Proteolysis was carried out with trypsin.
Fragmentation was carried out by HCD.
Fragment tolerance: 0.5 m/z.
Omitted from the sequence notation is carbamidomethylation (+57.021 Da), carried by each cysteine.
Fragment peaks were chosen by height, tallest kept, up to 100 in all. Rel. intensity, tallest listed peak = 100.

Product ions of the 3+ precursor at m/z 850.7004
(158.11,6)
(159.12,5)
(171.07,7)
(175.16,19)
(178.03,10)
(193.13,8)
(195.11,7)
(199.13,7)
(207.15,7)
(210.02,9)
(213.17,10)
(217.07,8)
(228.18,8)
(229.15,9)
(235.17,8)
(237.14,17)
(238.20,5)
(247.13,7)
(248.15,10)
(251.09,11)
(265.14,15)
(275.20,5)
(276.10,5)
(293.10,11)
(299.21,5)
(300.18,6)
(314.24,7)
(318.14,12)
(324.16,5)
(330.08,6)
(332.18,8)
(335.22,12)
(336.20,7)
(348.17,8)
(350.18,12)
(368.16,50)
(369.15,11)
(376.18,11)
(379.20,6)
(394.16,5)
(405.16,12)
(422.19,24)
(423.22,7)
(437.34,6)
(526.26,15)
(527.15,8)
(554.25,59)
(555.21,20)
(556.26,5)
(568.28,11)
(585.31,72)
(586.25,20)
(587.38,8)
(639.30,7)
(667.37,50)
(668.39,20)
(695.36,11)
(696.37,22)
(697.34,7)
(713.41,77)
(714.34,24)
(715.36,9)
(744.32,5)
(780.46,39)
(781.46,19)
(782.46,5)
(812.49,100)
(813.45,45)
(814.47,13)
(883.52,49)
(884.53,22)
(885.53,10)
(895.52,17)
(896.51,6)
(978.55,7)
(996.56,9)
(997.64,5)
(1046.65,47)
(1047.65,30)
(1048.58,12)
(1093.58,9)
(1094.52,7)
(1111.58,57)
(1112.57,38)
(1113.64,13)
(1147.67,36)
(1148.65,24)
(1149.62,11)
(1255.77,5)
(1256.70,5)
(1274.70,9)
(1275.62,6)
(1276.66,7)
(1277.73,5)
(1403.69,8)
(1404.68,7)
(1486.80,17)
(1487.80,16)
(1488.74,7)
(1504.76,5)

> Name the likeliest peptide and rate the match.
DDHWIIDTDYETYAVQYSCR 99%

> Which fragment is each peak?
y6+ (812.49); y5+ (713.41); y4+ (585.31); b4+ (554.25); b9+ (1111.58); b3+ (368.16); b5+ (667.37); y7+ (883.52); y8+ (1046.65); y6+ 13C (813.45); b6+ (780.46); b9+ 13C (1112.57); y9+ (1147.67); y8+ 13C (1047.65); y3+ (422.19); y5+ 13C (714.34); y9+ 13C (1148.65); y7+ 13C (884.53); y5-NH3+ (696.37); y4+ 13C (586.25); b4+ 13C (555.21); b5+ 13C (668.39); y1+ (175.16); b6+ 13C (781.46); b7+ (895.52); a4+ (526.26); y2+ (335.22); y2-NH3+ (318.14); y3-NH3+ (405.16); b3-H2O+ (350.18); y5-H2O+ (695.36); b3+ 13C (369.15); y4-NH3+ (568.28); b2-H2O+ (213.17); b8+ (996.56); b10+ (1274.70); b9-H2O+ (1093.58); b11+ (1403.69); y3+ 13C (423.22); b11+ 13C (1404.68); y5-NH3+ 13C (697.34); b8-H2O+ (978.55); y10+ (1276.66); b9-H2O+ 13C (1094.52); b10+ 13C (1275.62); b7+ 13C (896.51); y1-NH3+ (158.11); b10-H2O+ (1256.70); b12+ (1504.76); b8+ 13C (997.64); y10+ 13C (1277.73)

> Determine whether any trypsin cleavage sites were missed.
None present.

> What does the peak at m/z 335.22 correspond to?
The signal at m/z 335.22 corresponds to y2+, namely the last 2 residues (CR), charge 1+.

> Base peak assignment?
Peak at m/z 812.49, assigned y6+: the last 6 residues (VQYSCR), charge 1+.

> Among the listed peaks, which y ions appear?
y1, y2, y3, y4, y5, y6, y7, y8, y9 and y10.